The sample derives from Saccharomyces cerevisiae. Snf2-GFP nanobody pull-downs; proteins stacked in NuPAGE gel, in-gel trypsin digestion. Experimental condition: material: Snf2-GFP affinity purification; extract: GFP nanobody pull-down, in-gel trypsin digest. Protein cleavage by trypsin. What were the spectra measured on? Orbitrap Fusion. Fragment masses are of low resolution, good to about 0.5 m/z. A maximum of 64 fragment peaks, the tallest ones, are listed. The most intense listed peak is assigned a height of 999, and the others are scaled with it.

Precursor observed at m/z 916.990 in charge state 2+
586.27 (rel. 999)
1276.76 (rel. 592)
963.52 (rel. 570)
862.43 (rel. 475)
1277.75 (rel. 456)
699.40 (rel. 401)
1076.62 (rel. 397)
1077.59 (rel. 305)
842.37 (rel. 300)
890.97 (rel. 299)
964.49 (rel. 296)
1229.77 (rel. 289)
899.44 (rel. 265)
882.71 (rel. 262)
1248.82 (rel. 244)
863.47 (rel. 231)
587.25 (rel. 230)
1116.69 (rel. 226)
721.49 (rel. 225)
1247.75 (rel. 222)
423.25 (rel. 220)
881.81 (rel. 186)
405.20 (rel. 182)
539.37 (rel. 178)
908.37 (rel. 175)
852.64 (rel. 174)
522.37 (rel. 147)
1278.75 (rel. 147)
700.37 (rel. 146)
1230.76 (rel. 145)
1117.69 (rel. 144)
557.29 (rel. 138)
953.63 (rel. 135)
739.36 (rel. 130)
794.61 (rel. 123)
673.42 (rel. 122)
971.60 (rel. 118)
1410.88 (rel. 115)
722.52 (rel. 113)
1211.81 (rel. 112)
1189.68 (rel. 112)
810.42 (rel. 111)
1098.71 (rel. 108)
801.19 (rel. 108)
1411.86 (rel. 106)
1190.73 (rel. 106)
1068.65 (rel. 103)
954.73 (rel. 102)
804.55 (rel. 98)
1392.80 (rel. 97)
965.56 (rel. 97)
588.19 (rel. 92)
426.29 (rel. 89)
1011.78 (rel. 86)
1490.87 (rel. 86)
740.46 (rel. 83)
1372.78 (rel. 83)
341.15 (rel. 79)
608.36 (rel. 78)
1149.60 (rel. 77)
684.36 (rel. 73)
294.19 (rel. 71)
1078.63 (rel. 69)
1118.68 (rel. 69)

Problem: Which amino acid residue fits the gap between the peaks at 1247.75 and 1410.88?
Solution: With a residue mass of 163.06, tyrosine (Y) matches the gap of 163.13.

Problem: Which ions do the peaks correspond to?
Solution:
* 294.19 = y2 +M(ox)K
* 423.25 = y3 +E
* 586.27 = y4 +Y
* 699.40 = y5 +L
* 862.43 = y6 +Y
* 963.52 = y7 +T
* 1076.62 = y8 +L
* 1189.68 = y9 +L
* 1276.76 = y10 +S
* 1490.87 = y12 +TI
* 557.29 = b5
* 971.60 = b9
* 1247.75 = b11 +YL
* 1410.88 = b12 +Y
* 405.20 = y3-H2O
* 1372.78 = y11-NH3
* 426.29 = b4-H2O
* 539.37 = b5-H2O
* 852.64 = b8-H2O
* 953.63 = b9-H2O
* 1116.69 = b10-H2O
* 1229.77 = b11-H2O
* 1392.80 = b12-H2O
* 587.25 = y4+i
* 700.37 = y5+i
* 863.47 = y6+i
* 954.73 = b9-H2O+i
* 964.49 = y7+i
* 1077.59 = y8+i
* 1190.73 = y9+i
* 1277.75 = y10+i
* 1411.86 = b12+i

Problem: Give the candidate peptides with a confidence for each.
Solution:
* TIQTISLLTYLYEM(ox)K (confident, 99%)

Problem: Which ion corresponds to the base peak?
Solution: m/z 586.27 represents y4, namely the last 4 residues (YEMK), charge 1+.

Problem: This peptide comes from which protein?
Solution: Transcription regulatory protein SNF2 (SNF2, P22082), residues 799 to 813.

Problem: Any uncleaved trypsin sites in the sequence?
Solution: It has none.

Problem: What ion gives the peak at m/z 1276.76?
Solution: The peak at m/z 1276.76 comes from y10, that is, the last 10 residues (SLLTYLYEMK), charge 1+.